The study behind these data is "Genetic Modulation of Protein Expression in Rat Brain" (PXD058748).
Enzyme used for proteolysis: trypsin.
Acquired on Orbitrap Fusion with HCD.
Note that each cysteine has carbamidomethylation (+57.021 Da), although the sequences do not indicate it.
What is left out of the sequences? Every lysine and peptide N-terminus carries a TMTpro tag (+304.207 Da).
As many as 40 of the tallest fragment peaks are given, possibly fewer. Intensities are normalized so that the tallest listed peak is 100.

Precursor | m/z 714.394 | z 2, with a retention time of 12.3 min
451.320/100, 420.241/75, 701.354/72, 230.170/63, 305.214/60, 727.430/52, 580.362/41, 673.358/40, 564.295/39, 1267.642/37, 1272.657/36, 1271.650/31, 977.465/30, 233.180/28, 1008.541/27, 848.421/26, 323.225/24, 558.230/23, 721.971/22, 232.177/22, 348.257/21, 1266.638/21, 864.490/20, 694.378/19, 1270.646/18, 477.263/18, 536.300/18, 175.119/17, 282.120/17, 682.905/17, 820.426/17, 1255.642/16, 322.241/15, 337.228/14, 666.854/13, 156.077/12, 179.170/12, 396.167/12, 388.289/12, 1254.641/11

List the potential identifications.
DGSHFEK, confident

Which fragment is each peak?
451.320 is y1 | 580.362 is y2 | 727.430 is y3 | 864.490 is y4 | 1008.541 is y6 | 420.241 is b1 | 477.263 is b2 | 564.295 is b3 | 701.354 is b4 | 848.421 is b5 | 977.465 is b6 | 536.300 is a3 | 673.358 is a4 | 820.426 is a5 | 282.120 is int GSH | 305.214 is cleaved tag